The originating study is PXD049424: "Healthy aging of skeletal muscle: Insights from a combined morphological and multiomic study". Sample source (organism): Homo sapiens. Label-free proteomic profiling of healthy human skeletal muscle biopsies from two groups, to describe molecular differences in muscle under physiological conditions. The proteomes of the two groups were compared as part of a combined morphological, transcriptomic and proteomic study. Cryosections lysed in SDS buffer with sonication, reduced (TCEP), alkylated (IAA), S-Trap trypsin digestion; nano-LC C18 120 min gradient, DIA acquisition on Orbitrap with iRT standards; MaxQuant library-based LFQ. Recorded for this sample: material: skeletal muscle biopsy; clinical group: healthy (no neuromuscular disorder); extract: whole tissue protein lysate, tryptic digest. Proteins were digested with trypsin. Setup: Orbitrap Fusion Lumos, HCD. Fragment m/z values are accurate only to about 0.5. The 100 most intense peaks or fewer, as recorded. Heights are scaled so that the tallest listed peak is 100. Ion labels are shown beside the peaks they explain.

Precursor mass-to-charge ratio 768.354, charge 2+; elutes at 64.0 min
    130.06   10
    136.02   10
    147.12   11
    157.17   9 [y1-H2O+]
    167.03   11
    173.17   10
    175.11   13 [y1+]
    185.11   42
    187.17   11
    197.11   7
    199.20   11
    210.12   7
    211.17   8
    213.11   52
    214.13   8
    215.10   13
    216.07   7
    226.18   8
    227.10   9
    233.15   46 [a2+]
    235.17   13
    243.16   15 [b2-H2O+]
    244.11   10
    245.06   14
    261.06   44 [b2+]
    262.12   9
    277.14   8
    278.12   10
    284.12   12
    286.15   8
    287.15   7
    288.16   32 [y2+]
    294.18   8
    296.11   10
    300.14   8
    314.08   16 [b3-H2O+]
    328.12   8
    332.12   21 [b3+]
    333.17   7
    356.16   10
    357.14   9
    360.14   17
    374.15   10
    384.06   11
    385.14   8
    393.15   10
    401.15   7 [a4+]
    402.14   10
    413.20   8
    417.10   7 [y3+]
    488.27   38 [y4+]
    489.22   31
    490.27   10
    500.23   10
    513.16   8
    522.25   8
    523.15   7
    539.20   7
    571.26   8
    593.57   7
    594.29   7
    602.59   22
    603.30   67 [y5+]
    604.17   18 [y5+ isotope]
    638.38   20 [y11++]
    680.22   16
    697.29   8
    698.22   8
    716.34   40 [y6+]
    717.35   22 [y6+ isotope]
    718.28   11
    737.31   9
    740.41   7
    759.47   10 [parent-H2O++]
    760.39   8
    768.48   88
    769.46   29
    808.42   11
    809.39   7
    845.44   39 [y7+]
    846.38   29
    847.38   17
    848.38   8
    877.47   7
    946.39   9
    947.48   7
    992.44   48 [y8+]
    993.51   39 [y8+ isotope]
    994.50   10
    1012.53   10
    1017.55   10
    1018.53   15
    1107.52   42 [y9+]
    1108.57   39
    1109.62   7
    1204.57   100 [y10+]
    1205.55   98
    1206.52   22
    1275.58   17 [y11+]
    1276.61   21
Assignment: EMAPDFELDAELR
Assignment confidence: 99%
Mods: none; Theoretical neutral mass: 1534.6974 Da; Bond coverage: 11 of 12; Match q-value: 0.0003; Observed mass: 1534.693 Da; Residues whose order the peaks leave open: E1-M2